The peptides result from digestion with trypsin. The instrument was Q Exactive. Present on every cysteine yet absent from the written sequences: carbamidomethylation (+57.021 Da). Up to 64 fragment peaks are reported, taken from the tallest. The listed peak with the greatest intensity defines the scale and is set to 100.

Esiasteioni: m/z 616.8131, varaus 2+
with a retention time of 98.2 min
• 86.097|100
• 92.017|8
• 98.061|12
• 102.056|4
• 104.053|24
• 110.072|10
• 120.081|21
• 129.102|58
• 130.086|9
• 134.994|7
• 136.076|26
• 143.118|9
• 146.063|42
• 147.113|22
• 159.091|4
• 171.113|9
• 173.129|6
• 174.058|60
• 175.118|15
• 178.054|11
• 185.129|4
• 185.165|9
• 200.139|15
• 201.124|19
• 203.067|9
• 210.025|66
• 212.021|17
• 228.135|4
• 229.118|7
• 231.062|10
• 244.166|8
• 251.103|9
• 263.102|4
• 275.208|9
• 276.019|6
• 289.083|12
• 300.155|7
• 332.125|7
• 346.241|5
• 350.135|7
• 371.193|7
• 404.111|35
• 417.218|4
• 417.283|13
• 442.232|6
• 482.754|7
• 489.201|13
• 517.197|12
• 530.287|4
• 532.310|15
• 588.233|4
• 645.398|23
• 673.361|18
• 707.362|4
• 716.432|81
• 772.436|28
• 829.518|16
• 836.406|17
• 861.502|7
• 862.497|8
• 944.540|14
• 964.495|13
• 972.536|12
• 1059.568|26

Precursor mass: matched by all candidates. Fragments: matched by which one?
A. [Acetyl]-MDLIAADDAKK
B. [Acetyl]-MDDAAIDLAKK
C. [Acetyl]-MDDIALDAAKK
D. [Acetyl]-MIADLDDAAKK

The answer is C. The counts of b and y ions that match are 8 for A, 10 for B, 16 for C and 8 for D.

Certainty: 99%
Matched peaks:
86.097,L/I immonium
104.053,M immonium
129.102,y1-H2O
130.086,y1-NH3
146.063,a1
147.113,y1
174.058,b1
185.129,int IA
200.139,int AK
201.124,int DI-CO
203.067,int DD-CO
229.118,int DI
231.062,int DD
275.208,y2
289.083,b2
300.155,int DIA
346.241,y3
371.193,int ALDA
404.111,b3
417.283,y4
489.201,a4
517.197,b4
530.287,y10++
532.310,y5
588.233,b5
645.398,y6
716.432,y7
829.518,y8
944.540,y9
1059.568,y10